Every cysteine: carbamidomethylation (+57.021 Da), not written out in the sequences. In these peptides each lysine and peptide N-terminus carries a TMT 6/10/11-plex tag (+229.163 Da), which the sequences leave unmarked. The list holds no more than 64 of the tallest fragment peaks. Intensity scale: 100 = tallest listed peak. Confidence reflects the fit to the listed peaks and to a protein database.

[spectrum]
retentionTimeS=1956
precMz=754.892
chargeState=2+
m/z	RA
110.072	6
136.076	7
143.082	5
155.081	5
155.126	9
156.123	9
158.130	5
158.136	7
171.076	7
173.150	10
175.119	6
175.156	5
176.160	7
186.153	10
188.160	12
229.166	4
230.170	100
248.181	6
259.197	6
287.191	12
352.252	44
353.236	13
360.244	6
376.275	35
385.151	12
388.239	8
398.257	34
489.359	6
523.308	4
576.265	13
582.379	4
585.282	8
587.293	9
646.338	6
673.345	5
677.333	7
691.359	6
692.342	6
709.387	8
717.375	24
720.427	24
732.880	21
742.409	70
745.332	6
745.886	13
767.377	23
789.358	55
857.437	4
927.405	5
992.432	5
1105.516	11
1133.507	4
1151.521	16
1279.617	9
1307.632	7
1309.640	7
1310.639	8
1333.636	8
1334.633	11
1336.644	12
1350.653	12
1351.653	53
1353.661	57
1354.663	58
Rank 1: unidentified

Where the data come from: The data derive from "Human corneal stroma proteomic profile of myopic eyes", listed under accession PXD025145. Species of origin: Homo sapiens. Conditions of this sample: run type: fraction series; material: corneal stroma tissue (surgical lenticule); clinical group: myopia; tmt channels: low myopia (3 pools) and high myopia (3 pools); fraction: fraction 5. The protein sample was treated with trypsin for digestion. For these measurements the instrument was Q Exactive and fragmentation was done by HCD.